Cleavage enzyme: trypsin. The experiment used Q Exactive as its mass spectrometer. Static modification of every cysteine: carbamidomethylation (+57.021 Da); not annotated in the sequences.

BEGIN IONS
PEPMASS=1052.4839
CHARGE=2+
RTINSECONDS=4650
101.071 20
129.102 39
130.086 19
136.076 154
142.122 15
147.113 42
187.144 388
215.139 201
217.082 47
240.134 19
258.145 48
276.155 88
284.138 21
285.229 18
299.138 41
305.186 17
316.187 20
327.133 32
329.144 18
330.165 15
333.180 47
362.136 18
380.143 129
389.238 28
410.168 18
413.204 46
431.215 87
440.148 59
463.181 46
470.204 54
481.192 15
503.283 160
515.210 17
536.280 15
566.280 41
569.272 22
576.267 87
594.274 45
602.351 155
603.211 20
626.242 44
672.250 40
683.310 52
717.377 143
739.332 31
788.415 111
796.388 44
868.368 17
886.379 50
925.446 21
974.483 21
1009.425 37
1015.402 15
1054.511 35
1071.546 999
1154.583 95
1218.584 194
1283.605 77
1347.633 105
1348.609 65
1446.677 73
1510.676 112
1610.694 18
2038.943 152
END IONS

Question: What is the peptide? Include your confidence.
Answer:
- TITDYYEM(ox)PWADVNIEK: 0.99

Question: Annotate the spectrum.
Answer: 1071.546 -> y9, 187.144 -> a2, 215.139 -> b2, 1218.584 -> y10, 503.283 -> y4, 602.351 -> y5, 136.076 -> Y immonium, 717.377 -> y6, 380.143 -> int. TDY, 1510.676 -> y12, 788.415 -> y7, 1347.633 -> y11, 1154.583 -> y10-64, 276.155 -> y2, 431.215 -> b4, 576.267 -> b5-18, 440.148 -> int. YEM(ox), 470.204 -> int. PWAD, 683.310 -> int. PWADVN, 886.379 -> b7, 258.145 -> y2-18, 217.082 -> int. TD, 413.204 -> b4-18, 594.274 -> b5, 147.113 -> y1, 299.138 -> int. YY-28, 566.280 -> a5, 129.102 -> y1-18, 1054.511 -> y9-17, 327.133 -> int. YY, 739.332 -> b6-18, 389.238 -> y3, 569.272 -> int. PWADV, 974.483 -> y8, 284.138 -> int. PW, 603.211 -> int. YYEM(ox), 316.187 -> b3, 130.086 -> y1-17, 362.136 -> int. TDY-18, 329.144 -> int. DVN, 868.368 -> b7-18, 536.280 -> y9^2, 330.165 -> int. ITD, 1015.402 -> b8-18